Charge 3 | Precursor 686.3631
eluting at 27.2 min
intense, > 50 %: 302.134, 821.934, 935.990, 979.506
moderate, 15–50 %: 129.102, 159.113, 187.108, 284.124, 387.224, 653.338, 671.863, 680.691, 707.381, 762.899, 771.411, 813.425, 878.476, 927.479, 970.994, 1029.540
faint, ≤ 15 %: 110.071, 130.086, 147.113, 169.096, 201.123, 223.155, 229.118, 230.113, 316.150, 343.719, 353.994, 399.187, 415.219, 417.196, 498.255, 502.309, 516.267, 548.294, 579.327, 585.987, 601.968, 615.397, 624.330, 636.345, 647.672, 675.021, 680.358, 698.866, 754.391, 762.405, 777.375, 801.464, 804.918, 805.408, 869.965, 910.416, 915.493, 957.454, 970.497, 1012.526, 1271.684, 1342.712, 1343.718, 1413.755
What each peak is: 129.102 is y1-H2O; 130.086 is y1-NH3; 147.113 is y1; 159.113 is a2; 169.096 is b2-H2O; 187.108 is b2; 201.123 is y2-NH3; 229.118 is internal DL; 230.113 is internal TQ; 284.124 is b3-H2O; 302.134 is b3; 316.150 is internal SDL; 343.719 is y6++; 387.224 is a4; 415.219 is b4; 417.196 is internal SDLT; 498.255 is b5-H2O; 502.309 is y4; 516.267 is b5; 579.327 is y10++; 585.987 is y16+++; 615.397 is y5; 624.330 is y17+++; 636.345 is y11++; 653.338 is y18+++; 671.863 is y12++; 680.358 is prec-H2O+++; 680.691 is prec-NH3+++; 698.866 is y13-NH3++; 707.381 is y13++; 762.405 is y14-H2O++; 762.899 is y14-NH3++; 771.411 is y14++; 801.464 is y7; 813.425 is y15-NH3++; 821.934 is y15++; 869.965 is y16-NH3++; 878.476 is y16++; 915.493 is y8; 927.479 is y17-NH3++; 935.990 is y17++; 970.497 is y18-H2O++; 970.994 is y18-NH3++; 979.506 is y18++; 1012.526 is y9-NH3; 1029.540 is y9; 1271.684 is y11; 1342.712 is y12; 1343.718 is y12 M+1; 1413.755 is y13
Candidate: VSDLTQAANKNNDALRQAK (firm)
Mods: none; Precursor mass error: +0.7 ppm; Matched intensity: 90%; From protein: Desmin (DES, P17661); Protein positions: 300-318; Protein's organism: Homo sapiens

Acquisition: The sample analysed here came from Homo sapiens. Sample details: run type: fraction series; material: ureter tissue; clinical group: healthy; extract: whole tissue protein extract, OFFGel isoelectric focusing prefractionation, tryptic digest; method: Q Exactive, 120 min reversed-phase gradient, DDA; fraction: OFFGel fraction 2. Protein digestion was performed with trypsin. The fragmentation method was HCD.